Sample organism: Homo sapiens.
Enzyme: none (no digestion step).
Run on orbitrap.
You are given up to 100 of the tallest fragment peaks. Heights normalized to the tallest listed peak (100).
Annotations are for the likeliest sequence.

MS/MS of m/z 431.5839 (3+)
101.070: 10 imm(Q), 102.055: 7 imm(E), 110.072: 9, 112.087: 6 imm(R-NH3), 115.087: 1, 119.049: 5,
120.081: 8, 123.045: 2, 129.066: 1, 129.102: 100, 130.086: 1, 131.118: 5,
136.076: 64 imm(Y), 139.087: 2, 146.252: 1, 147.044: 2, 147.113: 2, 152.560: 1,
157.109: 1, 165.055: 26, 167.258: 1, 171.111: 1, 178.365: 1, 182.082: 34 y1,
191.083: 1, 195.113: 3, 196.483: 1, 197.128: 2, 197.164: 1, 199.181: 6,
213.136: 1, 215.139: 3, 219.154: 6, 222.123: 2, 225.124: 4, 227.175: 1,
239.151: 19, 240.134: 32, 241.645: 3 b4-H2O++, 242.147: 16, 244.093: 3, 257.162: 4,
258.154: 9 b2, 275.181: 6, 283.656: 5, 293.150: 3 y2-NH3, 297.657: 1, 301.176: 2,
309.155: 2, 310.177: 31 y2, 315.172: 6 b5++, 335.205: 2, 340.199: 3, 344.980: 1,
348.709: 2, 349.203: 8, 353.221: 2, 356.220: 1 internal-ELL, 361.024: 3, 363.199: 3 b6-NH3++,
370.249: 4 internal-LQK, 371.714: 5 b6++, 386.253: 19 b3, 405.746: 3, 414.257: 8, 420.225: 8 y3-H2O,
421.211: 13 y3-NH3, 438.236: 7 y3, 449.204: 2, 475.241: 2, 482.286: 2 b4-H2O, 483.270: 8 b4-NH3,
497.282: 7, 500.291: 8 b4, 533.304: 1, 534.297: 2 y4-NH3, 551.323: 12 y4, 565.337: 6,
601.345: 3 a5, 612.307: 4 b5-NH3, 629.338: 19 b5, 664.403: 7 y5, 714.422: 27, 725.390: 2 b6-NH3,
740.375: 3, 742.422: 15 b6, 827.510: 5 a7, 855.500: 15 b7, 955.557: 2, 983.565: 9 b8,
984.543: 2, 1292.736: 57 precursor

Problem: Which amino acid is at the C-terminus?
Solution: That is tyrosine (Y).

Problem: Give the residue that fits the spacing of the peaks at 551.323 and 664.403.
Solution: The gap comes to 113.080. The residue that fits is leucine or isoleucine (L/I), residue mass 113.084.

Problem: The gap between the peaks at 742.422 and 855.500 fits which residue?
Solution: The observed gap, 113.078, agrees with the residue mass of leucine or isoleucine (L/I), 113.084.

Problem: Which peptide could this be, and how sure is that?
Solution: RTKNELLQKY
Confidence in the match: 99%

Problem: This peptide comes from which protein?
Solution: Mediator of RNA polymerase II transcription subunit 9 (MED9, Q9NWA0), residues 126 to 135.

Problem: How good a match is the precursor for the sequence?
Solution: Error in ppm: +3.9 (calculated m/z 431.5822).